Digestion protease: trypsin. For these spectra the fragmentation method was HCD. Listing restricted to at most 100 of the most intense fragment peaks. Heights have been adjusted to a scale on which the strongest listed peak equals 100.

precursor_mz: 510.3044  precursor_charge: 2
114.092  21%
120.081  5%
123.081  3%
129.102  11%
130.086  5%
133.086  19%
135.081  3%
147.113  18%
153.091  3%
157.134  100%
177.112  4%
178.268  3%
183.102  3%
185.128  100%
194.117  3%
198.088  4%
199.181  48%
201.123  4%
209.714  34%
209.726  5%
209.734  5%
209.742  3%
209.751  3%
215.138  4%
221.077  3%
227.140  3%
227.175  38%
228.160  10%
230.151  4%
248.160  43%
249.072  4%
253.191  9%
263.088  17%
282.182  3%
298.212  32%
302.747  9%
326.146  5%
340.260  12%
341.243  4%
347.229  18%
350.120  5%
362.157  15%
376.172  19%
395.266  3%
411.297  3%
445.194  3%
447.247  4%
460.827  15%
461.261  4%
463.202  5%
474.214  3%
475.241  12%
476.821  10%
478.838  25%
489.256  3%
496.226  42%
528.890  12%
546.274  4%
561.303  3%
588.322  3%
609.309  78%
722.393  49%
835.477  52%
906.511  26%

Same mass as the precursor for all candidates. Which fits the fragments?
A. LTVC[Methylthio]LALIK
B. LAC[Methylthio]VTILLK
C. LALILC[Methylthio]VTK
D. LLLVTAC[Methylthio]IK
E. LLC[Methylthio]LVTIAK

(C)

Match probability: 99%
Annotation:
| m/z | ion |
|---|---|
| 129.10 | y1-H2O |
| 130.09 | y1-NH3 |
| 147.11 | y1 |
| 157.13 | a2 |
| 185.13 | b2 |
| 199.18 | LI-CO internal |
| 201.12 | VT internal |
| 221.08 | C[Methylthio]V-CO internal |
| 227.18 | LI internal |
| 230.15 | y2-H2O |
| 248.16 | y2 |
| 249.07 | C[Methylthio]V internal |
| 263.09 | LC[Methylthio] internal |
| 298.21 | b3 |
| 340.26 | LIL internal |
| 347.23 | y3 |
| 350.12 | C[Methylthio]VT internal |
| 362.16 | LC[Methylthio]V internal |
| 376.17 | ILC[Methylthio] internal |
| 411.30 | b4 |
| 463.20 | LC[Methylthio]VT internal |
| 475.24 | ILC[Methylthio]V internal |
| 489.26 | LILC[Methylthio] internal |
| 496.23 | y4 |
| 609.31 | y5 |
| 722.39 | y6 |
| 835.48 | y7 |
| 906.51 | y8 |